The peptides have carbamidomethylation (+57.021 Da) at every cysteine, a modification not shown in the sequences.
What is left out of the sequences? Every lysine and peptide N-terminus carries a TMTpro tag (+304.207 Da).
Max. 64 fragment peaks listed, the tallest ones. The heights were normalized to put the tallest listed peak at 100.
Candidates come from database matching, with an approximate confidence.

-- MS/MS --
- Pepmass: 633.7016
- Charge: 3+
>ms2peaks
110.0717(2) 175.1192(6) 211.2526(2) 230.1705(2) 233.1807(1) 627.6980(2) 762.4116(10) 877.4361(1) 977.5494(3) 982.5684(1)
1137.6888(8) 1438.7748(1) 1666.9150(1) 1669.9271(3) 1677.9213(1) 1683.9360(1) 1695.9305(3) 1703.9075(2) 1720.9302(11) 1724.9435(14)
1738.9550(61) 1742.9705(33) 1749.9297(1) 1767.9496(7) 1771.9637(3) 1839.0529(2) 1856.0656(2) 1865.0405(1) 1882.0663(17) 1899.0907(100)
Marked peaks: 175.1192 y1 +R, 762.4116 y7, 877.4361 y8 +D, 1438.7748 y10 +KE, 1137.6888 b4, 627.6980 precursor-H2O^3, 1899.0907 precursor
Likeliest peptide: RKEDTLSASQR
ID confidence: very likely
Modified residues: only the fixed ones
Formula: C67[13C]14H141N21[15N]4O26
Calculated monoisotopic mass: 1898.0831 Da
Error: -0.1 ppm
Matched intensity: 43%
Bond coverage: 4 of 10
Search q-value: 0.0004
Protein: Small EDRK-rich factor 1 (LOC103061724, A0A9F2NA89)
Protein positions: 26-36
Precursor neutral mass: 1898.083 Da
Order not fixed by the main ion series: K2-E3, T5-Q10

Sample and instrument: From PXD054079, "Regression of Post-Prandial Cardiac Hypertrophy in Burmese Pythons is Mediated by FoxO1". Source species: Python bivittatus. Experimental condition: material: heart ventricle tissue; mixed: pooled feeding timepoints (TMT multiplex). The protein sample was treated with trypsin for digestion. Mass spectrometer: Q Exactive HF-X. Processing: isotope clusters collapsed and converted to charge 1; other peaks left as measured.